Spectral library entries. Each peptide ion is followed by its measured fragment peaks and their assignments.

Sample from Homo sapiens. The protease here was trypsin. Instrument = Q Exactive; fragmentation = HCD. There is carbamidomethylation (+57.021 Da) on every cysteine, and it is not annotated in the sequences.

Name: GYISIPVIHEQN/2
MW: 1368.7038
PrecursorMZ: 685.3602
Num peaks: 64
101.071 3 imm. Q
110.072 11 imm. H
120.081 4
132.077 3
133.062 4 y1
136.076 29 imm. Y
149.023 3
159.093 4
169.134 5 int PV-CO
173.129 5 int IS-CO
175.117 2
183.114 4 int IS-H2O
193.097 36 a2
197.129 4 int PV
201.124 10 int IS
207.133 3
215.140 3
221.092 32 b2
225.011 2
225.043 4
251.149 3 int IH
261.120 5 y2
267.110 9 int HE
283.141 6
289.156 7
296.199 4
310.215 4 int IPV
334.177 18 b3
341.018 6
355.072 6
358.179 10
359.031 8
375.205 4
378.218 4
393.212 5 a4
396.224 4
402.239 3
403.198 61 b4-H2O
418.718 9 y7^2
419.278 3
421.208 15 b4
429.090 11
447.271 10 int PVIH
471.258 4
488.286 2
489.281 3
506.300 3
510.197 3 y4-NH3
516.283 4 b5-H2O
527.222 31 y4
528.217 3
576.315 16 int PVIHE
640.305 13 y5
704.374 14 int PVIHEQ
739.372 4 y6
776.434 3
800.389 3
818.431 3
819.410 11 y7-NH3
836.429 100 y7
949.514 7 y8
1019.521 3 y9-NH3
1036.539 14 y9
1149.614 4 y10
Posterior probability: 0.99

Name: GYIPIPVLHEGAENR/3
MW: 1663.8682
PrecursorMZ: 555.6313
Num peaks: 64
101.071 5 int GA-CO
104.053 2
106.050 2
110.072 7 imm. H
120.066 2
120.081 4
129.066 1 int GA
133.062 1
136.076 11 imm. Y
169.134 11 int PV-CO
173.129 11
175.119 3 y1
183.150 47 int IP-CO
193.098 37 a2
197.129 16 int PV
200.140 3
201.123 3
203.066 2
211.144 17 int IP
221.094 23 b2
222.095 3
228.135 4
230.114 2
231.098 3
251.151 2 int LH
261.123 2
289.161 7 y2
308.197 2 int PIP
310.214 6 int IPV
334.178 3 b3
343.162 4
374.529 1
389.183 4
390.176 2
406.687 9 y7^2
407.104 2
407.265 3 int PIPV
419.277 1
431.169 1
433.104 4
435.099 5
440.219 2
447.271 3 int PVLH
463.229 14 y8^2
488.253 1
489.242 3 y4
512.764 4 y9^2
520.350 1 int PIPVL
534.215 9
546.265 12 y5
552.280 3 y10-H2O^2
552.781 3 y10-NH3^2
561.290 100 y10^2
576.316 3 int PVLHE
617.834 5 y11^2
621.184 2
666.360 8 y12^2
675.308 15 y6
734.260 1
812.367 21 y7
833.417 2
925.451 15 y8
1024.518 4 y9
1121.572 29 y10
Posterior probability: 0.99

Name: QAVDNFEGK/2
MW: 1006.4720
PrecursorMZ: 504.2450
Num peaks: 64
101.071 7 a1
102.055 5 imm. E
110.072 6
120.081 10 imm. F
129.103 16 y1-H2O
130.087 9 y1-NH3
147.113 16 y1
149.045 98
150.046 24
151.042 9
154.098 6
155.082 11
167.056 58
168.056 17
169.052 5
172.108 6 a2
175.122 5
182.093 7 b2-H2O
183.077 4 b2-NH3
199.181 6
200.103 5 b2
204.135 19 y2
221.085 19
222.086 12
227.176 7
239.095 12
254.151 4
258.145 9
272.172 16
276.156 14
281.052 56
283.050 22
299.062 100
301.060 38
315.167 5 y3-H2O
327.967 5
333.177 6 y3
341.018 6
342.019 11
343.017 6
344.977 23
345.977 29
346.975 13
359.029 13
360.030 21
361.027 10
390.243 7
400.985 29
415.038 24
416.038 73
417.036 41
418.996 31
469.241 24
480.246 5 y4
487.252 21
495.239 23 p-H2O^2
510.233 4 b5-H2O
594.289 9 y5
657.295 4 b6-H2O
691.312 4
692.292 5 y6-NH3
709.316 22 y6
786.344 6 b7-H2O
808.383 14 y7
Posterior probability: 0.99

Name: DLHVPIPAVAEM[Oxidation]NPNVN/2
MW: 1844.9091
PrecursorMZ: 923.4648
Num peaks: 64
101.071 38
110.072 56 imm. H
120.081 14
130.065 21
133.061 22 y1
136.076 37
156.077 11
159.092 86
169.134 12
173.129 98
183.113 11
200.140 19
201.123 21 a2
202.083 15
212.103 59
228.135 15
233.129 76
237.135 11
261.124 47
278.151 10
292.129 12
311.172 23 int PNV
315.169 12
330.144 9
366.178 90 b3
389.182 67
425.218 9 y4-H2O
426.199 23 y4-NH3
437.251 10 a4
443.226 59 y4
465.246 100 b4
488.248 15
498.240 16
557.272 11 y5
615.277 9
635.301 21
675.386 56 b6
706.336 21
729.322 15
772.314 10
777.374 17
778.375 18
832.364 10
843.475 16 b8
864.406 39
865.411 43
889.398 10
939.464 16
940.450 15
942.547 27 b9
963.470 38
964.477 50
1013.589 13 b10
1039.482 15
1062.547 18
1063.544 34
1142.620 14 b11
1171.547 13 y11
1248.615 11
1249.630 31
1289.653 17 b12
1339.697 11 b13-CH4SO
1403.699 40 b13
1405.669 10
Posterior probability: 0.99